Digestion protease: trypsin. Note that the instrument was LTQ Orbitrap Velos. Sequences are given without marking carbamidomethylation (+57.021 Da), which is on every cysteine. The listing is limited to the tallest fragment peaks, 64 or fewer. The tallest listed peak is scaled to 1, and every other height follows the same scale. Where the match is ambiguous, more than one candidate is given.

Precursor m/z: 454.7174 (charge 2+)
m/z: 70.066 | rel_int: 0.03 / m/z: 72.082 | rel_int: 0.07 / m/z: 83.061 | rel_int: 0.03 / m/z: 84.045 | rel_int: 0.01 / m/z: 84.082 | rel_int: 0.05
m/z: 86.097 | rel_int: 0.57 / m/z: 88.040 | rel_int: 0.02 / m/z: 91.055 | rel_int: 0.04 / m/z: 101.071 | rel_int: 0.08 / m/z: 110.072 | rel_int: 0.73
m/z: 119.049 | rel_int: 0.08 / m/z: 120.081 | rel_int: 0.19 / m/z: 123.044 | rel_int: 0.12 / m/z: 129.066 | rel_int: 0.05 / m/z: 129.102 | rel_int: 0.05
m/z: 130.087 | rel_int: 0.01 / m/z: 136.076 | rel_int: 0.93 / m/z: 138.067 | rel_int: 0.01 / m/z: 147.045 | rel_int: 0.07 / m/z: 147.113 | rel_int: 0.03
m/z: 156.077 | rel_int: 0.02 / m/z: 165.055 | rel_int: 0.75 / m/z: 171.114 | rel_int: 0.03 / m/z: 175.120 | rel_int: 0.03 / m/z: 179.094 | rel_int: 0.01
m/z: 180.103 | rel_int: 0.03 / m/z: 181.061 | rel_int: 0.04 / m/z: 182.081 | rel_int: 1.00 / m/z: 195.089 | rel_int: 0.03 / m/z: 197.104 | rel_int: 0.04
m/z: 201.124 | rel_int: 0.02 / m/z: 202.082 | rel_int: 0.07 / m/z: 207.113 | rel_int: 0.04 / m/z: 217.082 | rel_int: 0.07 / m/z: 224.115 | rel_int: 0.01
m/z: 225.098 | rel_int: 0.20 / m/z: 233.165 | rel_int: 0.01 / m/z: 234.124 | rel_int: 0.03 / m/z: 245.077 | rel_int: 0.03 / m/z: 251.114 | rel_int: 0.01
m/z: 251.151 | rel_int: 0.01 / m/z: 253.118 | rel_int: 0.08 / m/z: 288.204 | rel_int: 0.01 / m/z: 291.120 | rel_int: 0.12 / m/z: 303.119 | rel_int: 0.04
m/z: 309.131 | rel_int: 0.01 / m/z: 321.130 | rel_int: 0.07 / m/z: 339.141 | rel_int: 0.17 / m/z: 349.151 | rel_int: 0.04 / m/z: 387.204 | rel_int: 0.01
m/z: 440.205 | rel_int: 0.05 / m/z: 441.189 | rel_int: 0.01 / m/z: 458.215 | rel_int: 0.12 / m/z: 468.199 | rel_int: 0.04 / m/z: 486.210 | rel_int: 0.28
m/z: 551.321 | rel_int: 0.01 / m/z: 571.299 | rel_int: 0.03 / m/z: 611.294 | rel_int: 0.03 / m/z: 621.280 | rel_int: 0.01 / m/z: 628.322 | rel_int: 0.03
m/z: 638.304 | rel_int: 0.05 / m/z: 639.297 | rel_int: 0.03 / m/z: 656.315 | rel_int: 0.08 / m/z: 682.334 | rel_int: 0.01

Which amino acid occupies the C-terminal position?
Tyrosine, i.e. Y.

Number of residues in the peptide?
Length: 8 residues.

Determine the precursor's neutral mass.
The m/z less the proton mass (1.00728), all multiplied by 2, is 907.420 Da.

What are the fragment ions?
182.08 -> y1 +Y; 253.12 -> y2 +A; 225.10 -> b2 +HS; 339.14 -> b3 +N; 486.21 -> b4 +F; 656.32 -> b6 +LG; 321.13 -> b3-H2O; 468.20 -> b4-H2O; 638.30 -> b6-H2O; 197.10 -> a2; 458.22 -> a4; 628.32 -> a6; 101.07 -> int(GA-CO); 129.07 -> int(GA); 171.11 -> int(LG); 202.08 -> int(SN); 349.15 -> int(SNF); 86.10 -> imm. L/I; 110.07 -> imm. H; 120.08 -> imm. F; 136.08 -> imm. Y

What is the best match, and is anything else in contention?
HSNFLGAY
Assignment confidence: high, 95%
Close rivals: none

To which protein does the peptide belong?
Laminin subunit beta-2 (LAMB2, P55268), residues 1323 to 1330.